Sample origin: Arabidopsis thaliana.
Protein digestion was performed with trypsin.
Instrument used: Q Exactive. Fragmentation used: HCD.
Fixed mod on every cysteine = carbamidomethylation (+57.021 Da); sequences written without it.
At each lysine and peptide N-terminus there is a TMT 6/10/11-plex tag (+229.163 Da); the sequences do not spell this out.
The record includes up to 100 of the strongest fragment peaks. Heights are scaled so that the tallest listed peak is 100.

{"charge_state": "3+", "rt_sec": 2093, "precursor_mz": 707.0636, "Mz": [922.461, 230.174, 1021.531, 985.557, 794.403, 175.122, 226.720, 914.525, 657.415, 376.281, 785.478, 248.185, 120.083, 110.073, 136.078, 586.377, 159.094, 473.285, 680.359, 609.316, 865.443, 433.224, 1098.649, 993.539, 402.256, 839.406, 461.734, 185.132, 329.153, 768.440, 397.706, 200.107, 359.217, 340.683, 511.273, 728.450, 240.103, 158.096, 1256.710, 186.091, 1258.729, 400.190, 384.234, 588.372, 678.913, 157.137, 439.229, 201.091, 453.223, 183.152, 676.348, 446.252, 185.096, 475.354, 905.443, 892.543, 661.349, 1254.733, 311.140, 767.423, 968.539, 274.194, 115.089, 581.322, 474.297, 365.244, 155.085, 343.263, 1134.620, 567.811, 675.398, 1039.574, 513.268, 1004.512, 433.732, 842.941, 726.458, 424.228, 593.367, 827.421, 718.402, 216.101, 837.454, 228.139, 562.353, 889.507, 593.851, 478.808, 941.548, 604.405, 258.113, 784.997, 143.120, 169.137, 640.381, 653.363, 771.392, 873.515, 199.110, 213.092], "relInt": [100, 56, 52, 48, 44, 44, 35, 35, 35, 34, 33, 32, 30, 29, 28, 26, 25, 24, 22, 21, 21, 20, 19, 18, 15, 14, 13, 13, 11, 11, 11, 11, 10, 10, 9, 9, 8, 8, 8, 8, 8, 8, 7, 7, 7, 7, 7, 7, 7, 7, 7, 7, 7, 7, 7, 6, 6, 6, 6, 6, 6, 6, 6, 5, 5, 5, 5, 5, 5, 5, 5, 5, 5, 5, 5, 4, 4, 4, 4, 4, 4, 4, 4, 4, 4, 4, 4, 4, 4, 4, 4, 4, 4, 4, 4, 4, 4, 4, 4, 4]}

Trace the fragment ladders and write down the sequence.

The precursor ion (m/z 707.0636, charge 3+) has a neutral mass of 2118.169 Da.

The y ions, taken from the C-terminus, build up from water plus a proton (19.018):
y1 175.122: +156.104 = R
y2 274.194: +99.072 = V
y3 402.256: +128.062 = Q
y4 473.285: +71.029 = A
y5 586.377: +113.092 = L/I
y6 657.415: +71.038 = A
y7 785.478: +128.063 = Q
y8 914.525: +129.047 = E
y9 985.557: +71.032 = A
y10 1098.649: +113.092 = L/I
y? 1254.733: +156.084 = perhaps R, or G + V (order unknown)
Last y ion to MH+: 864.44 = a stretch of undetermined residues

From a start of one proton (1.007), the b ions read from the N-terminal end:
b1 359.217: +358.210 = E with the terminal +229.16
b2 446.252: +87.035 = S
b3 609.316: +163.064 = Y
b4 680.359: +71.043 = A
b5 794.403: +114.044 = N
b6 865.443: +71.040 = A
b7 922.461: +57.018 = G
b8 1021.531: +99.070 = V
b9 1134.620: +113.089 = L/I

The matched peptide reads ESYANAGVIAEQAIAQVR and has a calculated mass of 2118.127 Da. These steps cannot tell L from I.

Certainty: very strong
Interpreted peaks: imm(Y) (136.08) | int(IA-CO) (157.14) | y1-NH3 (158.10) | y1 (175.12) | int(IA) (185.13) | int(AN) (186.09) | int(QA) (200.11) | int(AE) (201.09) | int(QV) (228.14) | cleaved tag (230.17) | int(EQ-H2O) (240.10) | int(EQ) (258.11) | y2 (274.19) | int(AEQ-H2O) (311.14) | int(AEQ) (329.15) | b1 (359.22) | int(QAIA) (384.23) | int(AEQA) (400.19) | y3 (402.26) | b2 (446.25) | y4 (473.29) | y4 isotope (474.30) | a3 (581.32) | y5 (586.38) | b3 (609.32) | y6-NH3 (640.38) | y6 (657.42) | b4 (680.36) | y7-NH3 (768.44) | y7 (785.48) | b5 (794.40) | y16^2 (837.45) | b6 (865.44) | b7-NH3 (905.44) | y8 (914.53) | b7 (922.46) | y9-NH3 (968.54) | y9 (985.56) | a8 (993.54) | b8-NH3 (1004.51) | b8 (1021.53) | y10 (1098.65) | b9 (1134.62) | y12 (1254.73)